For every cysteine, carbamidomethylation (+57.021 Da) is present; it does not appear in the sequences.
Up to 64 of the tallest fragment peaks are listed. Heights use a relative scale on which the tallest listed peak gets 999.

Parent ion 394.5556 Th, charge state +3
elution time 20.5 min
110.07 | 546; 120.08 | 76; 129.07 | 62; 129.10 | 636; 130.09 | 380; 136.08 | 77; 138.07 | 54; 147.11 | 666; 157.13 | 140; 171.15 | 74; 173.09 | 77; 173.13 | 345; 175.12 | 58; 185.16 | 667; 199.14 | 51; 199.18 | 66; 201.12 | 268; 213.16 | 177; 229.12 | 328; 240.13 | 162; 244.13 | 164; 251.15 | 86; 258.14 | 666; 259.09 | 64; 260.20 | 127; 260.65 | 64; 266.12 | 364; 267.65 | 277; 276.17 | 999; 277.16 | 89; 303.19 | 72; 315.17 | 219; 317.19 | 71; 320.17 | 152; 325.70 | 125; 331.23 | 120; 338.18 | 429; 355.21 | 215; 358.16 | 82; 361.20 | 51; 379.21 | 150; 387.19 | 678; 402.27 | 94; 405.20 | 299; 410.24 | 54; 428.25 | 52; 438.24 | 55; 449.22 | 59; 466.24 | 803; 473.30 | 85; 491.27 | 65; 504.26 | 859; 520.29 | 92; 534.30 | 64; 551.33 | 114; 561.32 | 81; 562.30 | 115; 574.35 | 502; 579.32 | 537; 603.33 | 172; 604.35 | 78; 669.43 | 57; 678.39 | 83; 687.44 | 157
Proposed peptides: {"SLHQLVVEEK": "very high"}
Modifications: none
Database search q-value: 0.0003
Order taken from the database: S1-L2
Peak labels: y1 +K (147.11), y3 +EE (405.20), y4 +V (504.26), y5 +V (603.33), y8^2 +HQL (491.27), b2 +SL (201.12), b3 +H (338.18), b4 +Q (466.24), b5 +L (579.32), b6 +V (678.39), y1-H2O (129.10), y1-NH3 (130.09), y2-H2O (258.14), y3-H2O (387.19), b3-H2O (320.17), b4-NH3 (449.22), b5-H2O (561.32), b5-NH3 (562.30), a2 (173.13), a4 (438.24), a5 (551.33), internal VV-CO (171.15), internal LV-CO (185.16), internal VV (199.14), internal LV (213.16), internal VE (229.12), internal LH (251.15), internal EE (259.09), internal HQ (266.12), internal VEE (358.16), internal LHQ (379.21), immonium H (110.07)

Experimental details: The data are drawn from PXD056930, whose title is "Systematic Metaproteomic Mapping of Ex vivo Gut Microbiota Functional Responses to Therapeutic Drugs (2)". Sample conditions: organism: human gut metagenome; material: feces (ex vivo cultured gut microbiota). Digestion was done with trypsin. These are HCD spectra acquired on Orbitrap Exploris 480.